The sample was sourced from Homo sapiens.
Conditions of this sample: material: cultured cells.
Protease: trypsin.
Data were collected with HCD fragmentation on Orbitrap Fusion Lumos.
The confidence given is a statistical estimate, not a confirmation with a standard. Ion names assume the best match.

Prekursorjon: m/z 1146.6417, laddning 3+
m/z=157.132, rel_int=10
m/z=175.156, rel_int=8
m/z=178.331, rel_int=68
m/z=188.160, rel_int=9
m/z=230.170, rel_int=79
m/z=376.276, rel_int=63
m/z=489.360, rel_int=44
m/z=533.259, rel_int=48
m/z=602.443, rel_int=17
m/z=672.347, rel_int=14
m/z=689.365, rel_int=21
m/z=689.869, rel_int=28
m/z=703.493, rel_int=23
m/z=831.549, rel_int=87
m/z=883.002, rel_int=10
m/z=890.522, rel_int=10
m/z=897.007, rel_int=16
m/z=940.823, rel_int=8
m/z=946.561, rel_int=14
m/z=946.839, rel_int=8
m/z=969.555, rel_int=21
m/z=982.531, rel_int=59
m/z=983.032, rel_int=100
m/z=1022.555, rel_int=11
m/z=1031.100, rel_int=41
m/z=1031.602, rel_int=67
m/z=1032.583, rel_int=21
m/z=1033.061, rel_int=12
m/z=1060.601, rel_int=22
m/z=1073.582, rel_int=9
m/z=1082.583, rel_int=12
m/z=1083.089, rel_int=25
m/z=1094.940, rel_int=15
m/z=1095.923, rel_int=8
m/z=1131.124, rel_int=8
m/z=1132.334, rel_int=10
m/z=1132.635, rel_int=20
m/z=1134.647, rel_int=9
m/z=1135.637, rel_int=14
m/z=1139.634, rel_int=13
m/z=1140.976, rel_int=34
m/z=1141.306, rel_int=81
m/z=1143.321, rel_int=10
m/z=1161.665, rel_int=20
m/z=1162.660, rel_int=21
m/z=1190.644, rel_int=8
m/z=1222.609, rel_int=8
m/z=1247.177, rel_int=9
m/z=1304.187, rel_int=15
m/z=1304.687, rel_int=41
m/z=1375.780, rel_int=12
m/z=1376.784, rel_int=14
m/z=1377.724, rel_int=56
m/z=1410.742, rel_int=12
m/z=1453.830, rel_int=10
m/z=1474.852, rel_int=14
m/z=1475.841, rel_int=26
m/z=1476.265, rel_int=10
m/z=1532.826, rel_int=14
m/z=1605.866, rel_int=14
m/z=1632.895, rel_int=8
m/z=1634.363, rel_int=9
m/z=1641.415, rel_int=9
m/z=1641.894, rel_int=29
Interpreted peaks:
* 376.276 = y1 +K[+229.1629]
* 489.360 = y2 +L
* 602.443 = y3 +I
* 703.493 = y4 +T
* 831.549 = y6 +GA
* 1161.665 = y9 +TND
* 1375.780 = y11 +TI
* 1474.852 = y12 +V
* 1031.100 = y16^2+
* 533.259 = b3 +[+229.1629]-GMD
* 890.522 = b4 +K[+229.1629]
* 1134.647 = b6 +MI
* 1377.724 = b8 +QD
* 689.365 = b8^2+
* 982.531 = b12^2+
* 1082.583 = b14^2+ +VT
* 1304.187 = b18^2+
* 1073.582 = b14-H2O^2+
* 1140.976 = parent-NH3^3+
* 230.170 = intact tag
* 689.869 = b8^2+ isotope
* 983.032 = b12^2+ isotope
* 1031.602 = y16^2+ isotope
* 1083.089 = b14^2+ isotope
* 1141.306 = parent-NH3^3+ isotope
* 1162.660 = y9 isotope
* 1304.687 = b18^2+ isotope
* 1376.784 = y11 isotope
Best hit: [+229.1629]-GMDK[+229.1629]MIQDGK[+229.1629]GDVTITNDGATILK[+229.1629]
Chance of being right: 98%
Share of listed intensity explained: 67%
Bond coverage: 13 of 23
Protein: T-complex protein 1 subunit delta (CCT4, P50991)
Location: 56-79
Protein's organism: Homo sapiens
Residues the ladder does not order: G1-D3, M5-I6, Q7-D8, G9-D12, T16-D18, G19-A20